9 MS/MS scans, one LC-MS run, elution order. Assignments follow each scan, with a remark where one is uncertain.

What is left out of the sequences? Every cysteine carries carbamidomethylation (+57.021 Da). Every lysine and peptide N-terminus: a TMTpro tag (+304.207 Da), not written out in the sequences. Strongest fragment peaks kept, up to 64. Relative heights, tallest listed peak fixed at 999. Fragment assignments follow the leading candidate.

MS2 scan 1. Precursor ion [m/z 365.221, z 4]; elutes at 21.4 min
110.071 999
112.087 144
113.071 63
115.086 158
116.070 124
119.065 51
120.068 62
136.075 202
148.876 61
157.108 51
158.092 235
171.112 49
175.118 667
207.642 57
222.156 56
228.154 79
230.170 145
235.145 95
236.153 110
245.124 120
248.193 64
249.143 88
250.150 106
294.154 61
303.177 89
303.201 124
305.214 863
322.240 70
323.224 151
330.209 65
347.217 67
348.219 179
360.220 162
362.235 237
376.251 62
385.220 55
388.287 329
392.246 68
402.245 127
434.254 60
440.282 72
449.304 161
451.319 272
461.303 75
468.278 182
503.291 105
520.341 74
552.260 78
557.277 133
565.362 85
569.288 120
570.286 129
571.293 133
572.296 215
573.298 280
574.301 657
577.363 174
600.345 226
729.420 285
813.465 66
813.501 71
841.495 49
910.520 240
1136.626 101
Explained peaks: 112.09 imm(R-17) | 157.11 y1-18 | 158.09 y1-17 | 175.12 y1 | 305.21 intact tag | 385.22 y4-17 | 392.25 b1 | 402.25 y4 | 503.29 y5 | 600.35 y6 | 813.47 y8 | 841.50 b5-17 | 910.52 y9
Candidates, best first:
* SRPGRPTGGLR	0.98
Modified residues: only the fixed ones | Observed mass: 1456.855 Da

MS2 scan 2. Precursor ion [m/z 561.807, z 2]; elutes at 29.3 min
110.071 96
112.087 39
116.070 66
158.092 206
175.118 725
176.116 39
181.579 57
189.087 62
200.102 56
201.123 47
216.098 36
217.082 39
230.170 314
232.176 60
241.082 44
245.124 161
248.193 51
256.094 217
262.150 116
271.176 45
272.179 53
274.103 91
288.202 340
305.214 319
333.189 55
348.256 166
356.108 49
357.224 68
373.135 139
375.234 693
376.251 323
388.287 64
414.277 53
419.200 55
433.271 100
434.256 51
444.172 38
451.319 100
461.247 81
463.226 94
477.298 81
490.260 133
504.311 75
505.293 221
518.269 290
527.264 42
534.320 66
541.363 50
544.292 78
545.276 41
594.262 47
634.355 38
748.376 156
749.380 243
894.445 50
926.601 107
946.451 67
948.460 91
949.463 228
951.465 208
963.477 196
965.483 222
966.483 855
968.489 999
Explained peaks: 112.09 imm(R-17) | 158.09 y1-17 | 175.12 y1 | 245.12 y2-17 | 262.15 y2 | 305.21 intact tag | 348.26 a1 | 357.22 y3-18 | 373.14 QED internal | 375.23 y3 | 376.25 b1 | 490.26 y4 | 504.31 b2 | 748.38 b4
Candidates, best first:
* AQEDISR	0.85
* none of these	0.15
Modified residues: only the fixed ones | Observed mass: 1121.599 Da

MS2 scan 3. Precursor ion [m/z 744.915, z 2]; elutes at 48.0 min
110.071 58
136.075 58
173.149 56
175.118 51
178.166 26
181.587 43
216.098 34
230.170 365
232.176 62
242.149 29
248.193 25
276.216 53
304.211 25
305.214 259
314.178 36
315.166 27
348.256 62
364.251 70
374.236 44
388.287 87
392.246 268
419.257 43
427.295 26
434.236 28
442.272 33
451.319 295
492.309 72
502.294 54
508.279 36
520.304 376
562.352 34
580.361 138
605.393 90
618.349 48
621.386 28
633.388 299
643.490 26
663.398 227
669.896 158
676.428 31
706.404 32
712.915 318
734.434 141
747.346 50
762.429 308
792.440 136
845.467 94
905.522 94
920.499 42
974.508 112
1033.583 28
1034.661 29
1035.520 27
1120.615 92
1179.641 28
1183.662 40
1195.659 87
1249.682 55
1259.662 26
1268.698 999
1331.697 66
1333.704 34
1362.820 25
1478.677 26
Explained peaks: 305.21 intact tag | 364.25 a1 | 392.25 b1 | 451.32 y1 | 492.31 a2 | 502.29 b2-18 | 520.30 b2 | 562.35 y2-18 | 580.36 y2 | 605.39 a3 | 633.39 b3 | 663.40 y3-64 | 712.92 parent-64^2 | 734.43 a4 | 762.43 b4 | 792.44 y4-64 | 845.47 b5-64 | 905.52 y5-64 | 974.51 b6-64 | 1033.58 y6-64
Candidates, best first:
* SQLEM(+15.99)EK	0.90
Modified residues: oxidation on M5 | Observed mass: 1487.815 Da

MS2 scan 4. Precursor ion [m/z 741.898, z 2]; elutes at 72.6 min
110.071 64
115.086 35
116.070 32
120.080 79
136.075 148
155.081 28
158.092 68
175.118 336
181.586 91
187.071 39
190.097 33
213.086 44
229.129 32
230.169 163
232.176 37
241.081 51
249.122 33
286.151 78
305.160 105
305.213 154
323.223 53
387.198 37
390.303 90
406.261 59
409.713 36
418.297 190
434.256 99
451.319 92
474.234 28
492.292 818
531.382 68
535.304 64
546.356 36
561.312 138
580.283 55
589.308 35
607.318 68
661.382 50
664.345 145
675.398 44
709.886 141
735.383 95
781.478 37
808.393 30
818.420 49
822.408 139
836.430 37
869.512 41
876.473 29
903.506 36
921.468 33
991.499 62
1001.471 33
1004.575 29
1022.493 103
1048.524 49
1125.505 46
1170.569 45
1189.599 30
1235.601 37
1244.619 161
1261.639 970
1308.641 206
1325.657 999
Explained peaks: 136.08 imm(Y) | 158.09 y1-17 | 175.12 y1 | 305.21 intact tag | 390.30 a1 | 418.30 b1 | 546.36 b2 | 580.28 y4 | 661.38 b3 | 822.41 y6 | 903.51 b5
Candidates, best first:
* LQDLENQYR	0.55
* none of these	0.45
Observed mass: 1481.781 Da

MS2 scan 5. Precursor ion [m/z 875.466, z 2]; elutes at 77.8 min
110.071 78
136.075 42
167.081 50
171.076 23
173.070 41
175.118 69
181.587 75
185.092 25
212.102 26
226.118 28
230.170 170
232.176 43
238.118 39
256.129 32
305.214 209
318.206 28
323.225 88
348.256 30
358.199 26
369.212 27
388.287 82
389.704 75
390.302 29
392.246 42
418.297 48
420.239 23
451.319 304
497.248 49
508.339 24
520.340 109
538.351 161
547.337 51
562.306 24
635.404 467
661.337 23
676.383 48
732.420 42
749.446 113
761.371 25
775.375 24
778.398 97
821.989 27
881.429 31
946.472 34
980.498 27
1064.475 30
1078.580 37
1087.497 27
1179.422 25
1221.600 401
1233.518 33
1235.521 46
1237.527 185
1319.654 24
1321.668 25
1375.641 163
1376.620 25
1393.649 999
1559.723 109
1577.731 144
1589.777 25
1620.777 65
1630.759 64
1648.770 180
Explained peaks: -
Candidates, best first: unknown
Observed mass: 1748.917 Da

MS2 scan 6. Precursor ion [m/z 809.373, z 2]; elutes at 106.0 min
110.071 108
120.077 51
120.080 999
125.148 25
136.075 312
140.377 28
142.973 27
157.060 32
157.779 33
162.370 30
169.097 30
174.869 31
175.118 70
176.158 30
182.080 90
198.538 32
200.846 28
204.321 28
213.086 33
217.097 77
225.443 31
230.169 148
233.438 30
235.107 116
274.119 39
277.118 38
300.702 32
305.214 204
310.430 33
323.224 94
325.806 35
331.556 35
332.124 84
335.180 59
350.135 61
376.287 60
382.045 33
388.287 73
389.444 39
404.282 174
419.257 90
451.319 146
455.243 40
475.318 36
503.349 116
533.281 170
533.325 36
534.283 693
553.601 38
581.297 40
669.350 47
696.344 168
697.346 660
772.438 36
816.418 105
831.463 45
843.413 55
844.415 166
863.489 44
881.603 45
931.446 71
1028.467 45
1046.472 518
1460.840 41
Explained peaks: -
Candidates, best first: not identified
Observed mass: 1616.731 Da

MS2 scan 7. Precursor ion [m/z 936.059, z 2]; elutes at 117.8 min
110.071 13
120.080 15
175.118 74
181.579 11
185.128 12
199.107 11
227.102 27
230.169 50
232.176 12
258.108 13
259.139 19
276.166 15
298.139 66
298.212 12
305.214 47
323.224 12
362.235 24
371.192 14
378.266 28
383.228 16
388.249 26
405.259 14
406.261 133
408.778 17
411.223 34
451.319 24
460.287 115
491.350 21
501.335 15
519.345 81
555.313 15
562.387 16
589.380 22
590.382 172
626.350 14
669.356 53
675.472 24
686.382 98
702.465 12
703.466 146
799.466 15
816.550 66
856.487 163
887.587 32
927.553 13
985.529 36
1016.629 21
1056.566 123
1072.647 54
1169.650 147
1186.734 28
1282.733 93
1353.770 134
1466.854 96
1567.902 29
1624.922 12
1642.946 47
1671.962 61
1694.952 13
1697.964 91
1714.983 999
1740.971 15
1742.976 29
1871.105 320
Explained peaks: -
Candidates, best first: no confident match
Observed mass: 1870.103 Da

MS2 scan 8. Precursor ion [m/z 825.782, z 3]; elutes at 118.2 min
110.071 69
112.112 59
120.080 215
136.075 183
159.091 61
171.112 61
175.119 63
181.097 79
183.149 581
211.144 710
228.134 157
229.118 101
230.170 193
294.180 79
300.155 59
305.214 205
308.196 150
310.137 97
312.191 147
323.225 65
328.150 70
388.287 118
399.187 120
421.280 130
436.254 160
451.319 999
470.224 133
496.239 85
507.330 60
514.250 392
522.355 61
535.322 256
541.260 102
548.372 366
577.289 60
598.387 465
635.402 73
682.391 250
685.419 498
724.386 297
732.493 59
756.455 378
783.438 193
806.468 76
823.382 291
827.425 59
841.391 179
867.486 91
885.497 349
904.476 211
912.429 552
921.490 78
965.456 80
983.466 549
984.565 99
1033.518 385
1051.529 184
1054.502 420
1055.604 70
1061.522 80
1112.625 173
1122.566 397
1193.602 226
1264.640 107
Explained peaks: -
Candidates, best first: unassigned
Observed mass: 2474.324 Da

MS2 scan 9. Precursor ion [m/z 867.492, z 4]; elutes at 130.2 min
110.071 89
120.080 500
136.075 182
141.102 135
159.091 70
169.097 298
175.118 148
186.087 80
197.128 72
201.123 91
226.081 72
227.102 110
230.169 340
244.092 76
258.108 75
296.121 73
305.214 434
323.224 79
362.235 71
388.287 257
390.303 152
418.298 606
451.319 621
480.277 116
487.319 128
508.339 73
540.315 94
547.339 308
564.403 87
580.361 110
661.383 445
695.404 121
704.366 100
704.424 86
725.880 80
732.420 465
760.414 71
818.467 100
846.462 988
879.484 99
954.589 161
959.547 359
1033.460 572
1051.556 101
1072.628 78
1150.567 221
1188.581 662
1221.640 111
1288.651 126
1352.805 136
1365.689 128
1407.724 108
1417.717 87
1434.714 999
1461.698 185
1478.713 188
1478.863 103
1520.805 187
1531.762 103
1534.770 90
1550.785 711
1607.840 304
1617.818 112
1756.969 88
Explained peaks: -
Candidates, best first: no confident match
Observed mass: 3465.939 Da

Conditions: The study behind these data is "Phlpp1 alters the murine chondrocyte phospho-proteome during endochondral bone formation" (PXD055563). organism=Mus musculus. Recorded for this sample: material: chondrocytes; extract: total protein (unenriched); fraction: 10. Digestion protease: trypsin. Spectra were acquired on Orbitrap Fusion Lumos.